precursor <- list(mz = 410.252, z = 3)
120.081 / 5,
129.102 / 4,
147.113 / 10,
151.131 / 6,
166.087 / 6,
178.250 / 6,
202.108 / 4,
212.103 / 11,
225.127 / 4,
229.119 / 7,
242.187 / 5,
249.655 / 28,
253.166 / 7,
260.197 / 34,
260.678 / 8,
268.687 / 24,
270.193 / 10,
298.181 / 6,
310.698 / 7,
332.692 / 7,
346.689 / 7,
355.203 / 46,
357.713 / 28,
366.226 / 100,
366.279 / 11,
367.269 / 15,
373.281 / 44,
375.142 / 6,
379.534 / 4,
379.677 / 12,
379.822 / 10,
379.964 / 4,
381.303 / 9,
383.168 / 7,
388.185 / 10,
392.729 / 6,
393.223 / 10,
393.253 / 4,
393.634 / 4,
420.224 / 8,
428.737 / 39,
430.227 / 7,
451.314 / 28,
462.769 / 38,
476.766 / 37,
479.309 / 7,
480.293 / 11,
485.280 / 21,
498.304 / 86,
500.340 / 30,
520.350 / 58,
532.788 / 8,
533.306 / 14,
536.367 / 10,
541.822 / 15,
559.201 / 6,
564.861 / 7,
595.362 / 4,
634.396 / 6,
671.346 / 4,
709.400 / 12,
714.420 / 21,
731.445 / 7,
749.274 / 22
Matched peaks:
366.23  y6 2+
498.30  b4
520.35  y4
355.20  b6 2+
373.28  y3
428.74  b7 2+
476.77  b8-NH3 2+
260.20  y2
357.71  y6-NH3 2+
249.66  b4 2+
714.42  y6-NH3
485.28  b8 2+
541.82  b9 2+
533.31  b9-NH3 2+
709.40  b6
480.29  b4-H2O
212.10  internal PN
147.11  y1
270.19  b2
420.22  b7-NH3 2+
260.68  y4 2+
346.69  b6-NH3 2+
229.12  internal LD
253.17  b2-NH3
731.45  y6
298.18  b5 2+
634.40  y5
120.08  immonium F
242.19  y2-H2O
595.36  b5
129.10  y1-H2O
Match: LRLDPNFLLK
Posterior probability: 99%
Mods: none
Calculated mass: 1227.7339 Da
Intensity explained: 67%
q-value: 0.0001
Precursor neutral mass: 1227.734 Da
Stretches of unproven order: L1-R2, L3-D4

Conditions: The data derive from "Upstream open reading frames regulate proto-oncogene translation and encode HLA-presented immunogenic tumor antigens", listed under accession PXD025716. Source organism: Homo sapiens. The analysis was done without digesting the sample with a protease. These are CID spectra.